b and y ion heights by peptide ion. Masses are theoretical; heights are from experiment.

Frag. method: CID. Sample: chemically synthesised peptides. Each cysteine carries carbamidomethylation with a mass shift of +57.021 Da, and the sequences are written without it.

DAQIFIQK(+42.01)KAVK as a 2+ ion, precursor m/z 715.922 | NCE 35
{"mz": 246.181, "int": 40} y2
{"mz": 315.130, "int": 240} b3
{"mz": 317.218, "int": 120} y3
{"mz": 428.214, "int": 180} b4
{"mz": 428.784, "int": 10} y7^2+
{"mz": 445.313, "int": 70} y4
{"mz": 502.319, "int": 70} y8^2+
{"mz": 557.816, "int": 60} b9^2+
{"mz": 558.861, "int": 180} y9^2+
{"mz": 575.282, "int": 180} b5
{"mz": 593.335, "int": 70} b10^2+
{"mz": 615.419, "int": 200} y5
{"mz": 622.890, "int": 150} y10^2+
{"mz": 642.869, "int": 20} b11^2+
{"mz": 658.408, "int": 370} y11^2+
{"mz": 688.366, "int": 170} b6
{"mz": 743.477, "int": 280} y6
{"mz": 816.425, "int": 30} b7
{"mz": 856.561, "int": 470} y7
{"mz": 986.531, "int": 200} b8
{"mz": 1003.630, "int": 999} y8
{"mz": 1114.625, "int": 30} b9
{"mz": 1116.714, "int": 240} y9
{"mz": 1185.663, "int": 170} b10
{"mz": 1284.731, "int": 290} b11

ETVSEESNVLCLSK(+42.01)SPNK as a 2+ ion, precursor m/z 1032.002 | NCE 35
{"mz": 358.208, "int": 120} y3
{"mz": 417.198, "int": 10} b4
{"mz": 445.241, "int": 260} y4
{"mz": 546.241, "int": 20} b5
{"mz": 594.326, "int": 10} y10^2+
{"mz": 615.346, "int": 150} y5
{"mz": 651.348, "int": 10} y11^2+
{"mz": 675.283, "int": 10} b6
{"mz": 694.864, "int": 20} y12^2+
{"mz": 702.378, "int": 519} y6
{"mz": 759.385, "int": 240} y13^2+
{"mz": 762.315, "int": 40} b7
{"mz": 809.885, "int": 20} b14^2+
{"mz": 815.462, "int": 200} y7
{"mz": 823.906, "int": 20} y14^2+
{"mz": 853.401, "int": 30} b15^2+
{"mz": 867.422, "int": 60} y15^2+
{"mz": 876.358, "int": 40} b8
{"mz": 901.927, "int": 70} b16^2+
{"mz": 916.957, "int": 60} y16^2+
{"mz": 958.949, "int": 20} b17^2+
{"mz": 967.480, "int": 90} y17^2+
{"mz": 975.493, "int": 949} y8
{"mz": 1088.577, "int": 999} y9
{"mz": 1187.645, "int": 180} y10
{"mz": 1248.541, "int": 60} b11
{"mz": 1301.688, "int": 170} y11
{"mz": 1361.625, "int": 150} b12
{"mz": 1388.720, "int": 260} y12
{"mz": 1448.657, "int": 30} b13
{"mz": 1517.763, "int": 190} y13
{"mz": 1618.763, "int": 150} b14
{"mz": 1646.805, "int": 30} y14
{"mz": 1705.795, "int": 140} b15
{"mz": 1733.837, "int": 30} y15
{"mz": 1916.891, "int": 30} b17

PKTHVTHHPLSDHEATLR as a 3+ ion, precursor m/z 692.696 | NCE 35
{"mz": 226.155, "int": 80} b2
{"mz": 327.203, "int": 30} b3
{"mz": 363.698, "int": 60} y6^2+
{"mz": 389.251, "int": 30} y3
{"mz": 421.212, "int": 30} y7^2+
{"mz": 460.288, "int": 170} y4
{"mz": 464.262, "int": 90} b4
{"mz": 469.751, "int": 240} b8^2+
{"mz": 518.278, "int": 40} b9^2+
{"mz": 521.270, "int": 40} y9^2+
{"mz": 563.330, "int": 100} b5
{"mz": 569.796, "int": 999} y10^2+
{"mz": 574.820, "int": 110} b10^2+
{"mz": 589.330, "int": 90} y5
{"mz": 618.336, "int": 240} b11^2+
{"mz": 638.326, "int": 270} y11^2+
{"mz": 664.378, "int": 50} b6
{"mz": 675.849, "int": 250} b12^2+
{"mz": 706.855, "int": 50} y12^2+
{"mz": 726.389, "int": 420} y6
{"mz": 744.379, "int": 50} b13^2+
{"mz": 757.379, "int": 330} y13^2+
{"mz": 801.437, "int": 190} b7
{"mz": 806.913, "int": 250} y14^2+
{"mz": 808.900, "int": 80} b14^2+
{"mz": 841.416, "int": 80} y7
{"mz": 844.419, "int": 20} b15^2+
{"mz": 875.443, "int": 569} y15^2+
{"mz": 894.942, "int": 20} b16^2+
{"mz": 925.966, "int": 989} y16^2+
{"mz": 928.448, "int": 350} y8
{"mz": 938.495, "int": 390} b8
{"mz": 951.484, "int": 80} b17^2+
{"mz": 990.014, "int": 40} y17^2+
{"mz": 1041.532, "int": 70} y9
{"mz": 1138.585, "int": 509} y10
{"mz": 1275.644, "int": 50} y11
{"mz": 1350.691, "int": 20} b12

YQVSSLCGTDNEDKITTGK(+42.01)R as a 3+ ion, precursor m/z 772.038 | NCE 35
{"mz": 292.129, "int": 110} b2
{"mz": 391.198, "int": 40} b3
{"mz": 503.294, "int": 10} y4
{"mz": 602.320, "int": 20} y10^2+
{"mz": 604.341, "int": 40} y5
{"mz": 659.833, "int": 10} y11^2+
{"mz": 678.346, "int": 20} b6
{"mz": 710.357, "int": 10} y12^2+
{"mz": 717.425, "int": 30} y6
{"mz": 738.868, "int": 100} y13^2+
{"mz": 818.883, "int": 150} y14^2+
{"mz": 838.376, "int": 20} b7
{"mz": 855.886, "int": 20} b15^2+
{"mz": 875.425, "int": 110} y15^2+
{"mz": 918.941, "int": 150} y16^2+
{"mz": 962.457, "int": 639} y17^2+
{"mz": 1011.992, "int": 999} y18^2+

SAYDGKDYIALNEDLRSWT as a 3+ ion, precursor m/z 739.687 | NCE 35
{"mz": 306.145, "int": 28} y2
{"mz": 393.177, "int": 42} y3
{"mz": 437.167, "int": 28} b4
{"mz": 507.232, "int": 42} b9^2+
{"mz": 510.741, "int": 56} y8^2+
{"mz": 542.751, "int": 70} b10^2+
{"mz": 549.278, "int": 113} y4
{"mz": 567.283, "int": 70} y9^2+
{"mz": 599.293, "int": 141} b11^2+
{"mz": 602.801, "int": 56} y10^2+
{"mz": 622.283, "int": 70} b6
{"mz": 656.314, "int": 141} b12^2+
{"mz": 659.344, "int": 127} y11^2+
{"mz": 662.362, "int": 183} y5
{"mz": 720.836, "int": 98} b13^2+
{"mz": 777.389, "int": 98} y6
{"mz": 778.349, "int": 127} b14^2+
{"mz": 798.389, "int": 14} y13^2+
{"mz": 834.891, "int": 183} b15^2+
{"mz": 862.436, "int": 42} y14^2+
{"mz": 890.947, "int": 28} y15^2+
{"mz": 900.373, "int": 56} b8
{"mz": 906.432, "int": 70} y7
{"mz": 912.942, "int": 999} b16^2+
{"mz": 948.460, "int": 394} y16^2+
{"mz": 956.458, "int": 591} b17^2+
{"mz": 1013.457, "int": 169} b9
{"mz": 1020.474, "int": 84} y8
{"mz": 1029.992, "int": 56} y17^2+
{"mz": 1049.497, "int": 676} b18^2+
{"mz": 1084.495, "int": 141} b10
{"mz": 1133.559, "int": 14} y9
{"mz": 1197.579, "int": 70} b11
{"mz": 1204.596, "int": 28} y10

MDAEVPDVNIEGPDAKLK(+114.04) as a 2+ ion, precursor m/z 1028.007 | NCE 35
{"mz": 318.112, "int": 20} b3
{"mz": 374.240, "int": 40} y2
{"mz": 447.154, "int": 60} b4
{"mz": 502.335, "int": 40} y3
{"mz": 546.223, "int": 100} b5
{"mz": 573.372, "int": 140} y4
{"mz": 755.399, "int": 320} y13^2+
{"mz": 758.303, "int": 30} b7
{"mz": 785.452, "int": 160} y6
{"mz": 804.933, "int": 150} y14^2+
{"mz": 842.473, "int": 260} y7
{"mz": 857.371, "int": 60} b8
{"mz": 869.455, "int": 20} y15^2+
{"mz": 904.973, "int": 120} y16^2+
{"mz": 962.487, "int": 10} y17^2+
{"mz": 971.414, "int": 230} b9
{"mz": 1084.498, "int": 110} b10
{"mz": 1198.643, "int": 210} y10
{"mz": 1213.541, "int": 70} b11
{"mz": 1270.562, "int": 30} b12
{"mz": 1297.711, "int": 90} y11
{"mz": 1412.738, "int": 30} y12
{"mz": 1482.642, "int": 50} b14
{"mz": 1509.791, "int": 999} y13
{"mz": 1553.679, "int": 20} b15
{"mz": 1608.859, "int": 30} y14
{"mz": 1681.774, "int": 20} b16
{"mz": 1794.858, "int": 50} b17

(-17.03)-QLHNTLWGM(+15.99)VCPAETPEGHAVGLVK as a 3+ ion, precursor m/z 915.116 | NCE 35
{"mz": 362.182, "int": 70} b3
{"mz": 390.740, "int": 30} y8^2+
{"mz": 416.287, "int": 80} y4
{"mz": 467.233, "int": 20} b8^2+
{"mz": 476.225, "int": 90} b4
{"mz": 503.788, "int": 240} y10^2+
{"mz": 515.355, "int": 60} y5
{"mz": 540.750, "int": 90} b9^2+
{"mz": 554.311, "int": 200} y11^2+
{"mz": 577.273, "int": 190} b5
{"mz": 586.392, "int": 80} y6
{"mz": 590.284, "int": 50} b10^2+
{"mz": 618.833, "int": 30} y12^2+
{"mz": 654.351, "int": 10} y13^2+
{"mz": 670.300, "int": 50} b11^2+
{"mz": 690.357, "int": 310} b6
{"mz": 702.878, "int": 519} y14^2+
{"mz": 718.826, "int": 20} b12^2+
{"mz": 723.451, "int": 40} y7
{"mz": 754.345, "int": 30} b13^2+
{"mz": 780.473, "int": 110} y8
{"mz": 782.893, "int": 230} y15^2+
{"mz": 818.866, "int": 30} b14^2+
{"mz": 832.427, "int": 190} y16^2+
{"mz": 869.390, "int": 80} b15^2+
{"mz": 876.436, "int": 390} b7
{"mz": 905.945, "int": 90} y17^2+
{"mz": 933.458, "int": 130} b8
{"mz": 934.456, "int": 470} y18^2+
{"mz": 1006.568, "int": 999} y10
{"mz": 1027.495, "int": 699} y19^2+
{"mz": 1079.478, "int": 40} b19^2+
{"mz": 1080.493, "int": 210} b9
{"mz": 1084.037, "int": 260} y20^2+
{"mz": 1107.616, "int": 370} y11
{"mz": 1114.996, "int": 20} b20^2+
{"mz": 1134.561, "int": 200} y21^2+
{"mz": 1164.530, "int": 140} b21^2+
{"mz": 1179.562, "int": 330} b10
{"mz": 1191.583, "int": 180} y22^2+
{"mz": 1193.041, "int": 80} b22^2+
{"mz": 1236.658, "int": 140} y12
{"mz": 1249.583, "int": 160} b23^2+
{"mz": 1260.112, "int": 20} y23^2+
{"mz": 1299.117, "int": 160} b24^2+
{"mz": 1307.695, "int": 50} y13
{"mz": 1339.592, "int": 450} b11
{"mz": 1404.748, "int": 320} y14
{"mz": 1507.682, "int": 30} b13
{"mz": 1564.779, "int": 30} y15
{"mz": 1636.725, "int": 70} b14
{"mz": 1737.772, "int": 40} b15

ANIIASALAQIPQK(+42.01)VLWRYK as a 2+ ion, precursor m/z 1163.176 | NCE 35
{"mz": 412.255, "int": 10} b4
{"mz": 466.277, "int": 50} y3
{"mz": 483.293, "int": 20} b5
{"mz": 570.325, "int": 20} b6
{"mz": 641.362, "int": 40} b7
{"mz": 652.357, "int": 70} y4
{"mz": 750.938, "int": 10} y11^2+
{"mz": 754.446, "int": 70} b8
{"mz": 765.441, "int": 120} y5
{"mz": 780.959, "int": 10} b15^2+
{"mz": 786.456, "int": 10} y12^2+
{"mz": 825.483, "int": 100} b9
{"mz": 842.998, "int": 20} y13^2+
{"mz": 864.509, "int": 80} y6
{"mz": 878.517, "int": 20} y14^2+
{"mz": 922.033, "int": 30} y15^2+
{"mz": 953.541, "int": 80} b10
{"mz": 957.552, "int": 30} y16^2+
{"mz": 1008.591, "int": 10} b18^2+
{"mz": 1014.094, "int": 60} y17^2+
{"mz": 1034.615, "int": 40} y7
{"mz": 1066.625, "int": 170} b11
{"mz": 1070.636, "int": 30} y18^2+
{"mz": 1127.657, "int": 10} y19^2+
{"mz": 1259.726, "int": 999} y9
{"mz": 1372.810, "int": 230} y10
{"mz": 1500.869, "int": 200} y11
{"mz": 1560.911, "int": 20} b15
{"mz": 1571.906, "int": 230} y12
{"mz": 1684.990, "int": 90} y13
{"mz": 1756.027, "int": 30} y14
{"mz": 1843.059, "int": 50} y15
{"mz": 1914.096, "int": 40} y16

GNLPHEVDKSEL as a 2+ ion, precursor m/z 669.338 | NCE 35
{"mz": 285.156, "int": 60} b3
{"mz": 348.177, "int": 20} y3
{"mz": 374.193, "int": 10} b7^2+
{"mz": 476.271, "int": 110} y4
{"mz": 478.738, "int": 180} y8^2+
{"mz": 495.754, "int": 60} b9^2+
{"mz": 519.267, "int": 60} b5
{"mz": 527.264, "int": 799} y9^2+
{"mz": 539.270, "int": 170} b10^2+
{"mz": 583.806, "int": 210} y10^2+
{"mz": 591.298, "int": 230} y5
{"mz": 603.791, "int": 999} b11^2+
{"mz": 648.310, "int": 110} b6
{"mz": 690.367, "int": 70} y6
{"mz": 747.378, "int": 190} b7
{"mz": 819.409, "int": 110} y7
{"mz": 862.405, "int": 210} b8
{"mz": 956.468, "int": 100} y8
{"mz": 990.500, "int": 220} b9
{"mz": 1053.521, "int": 410} y9
{"mz": 1077.532, "int": 60} b10
{"mz": 1206.575, "int": 10} b11

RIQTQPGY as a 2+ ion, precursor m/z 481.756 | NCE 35
{"mz": 182.081, "int": 40} y1
{"mz": 336.155, "int": 889} y3
{"mz": 362.709, "int": 10} b6^2+
{"mz": 391.219, "int": 50} b7^2+
{"mz": 398.251, "int": 40} b3
{"mz": 464.214, "int": 50} y4
{"mz": 499.299, "int": 30} b4
{"mz": 565.262, "int": 30} y5
{"mz": 627.357, "int": 999} b5
{"mz": 781.432, "int": 70} b7

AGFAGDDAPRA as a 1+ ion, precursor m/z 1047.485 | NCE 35
{"mz": 343.209, "int": 190} y3
{"mz": 414.246, "int": 999} y4
{"mz": 519.220, "int": 20} b6
{"mz": 529.273, "int": 569} y5
{"mz": 634.247, "int": 20} b7
{"mz": 644.300, "int": 30} y6
{"mz": 701.321, "int": 40} y7
{"mz": 705.284, "int": 40} b8
{"mz": 772.358, "int": 80} y8
{"mz": 919.427, "int": 100} y9
{"mz": 958.438, "int": 250} b10
{"mz": 976.448, "int": 629} y10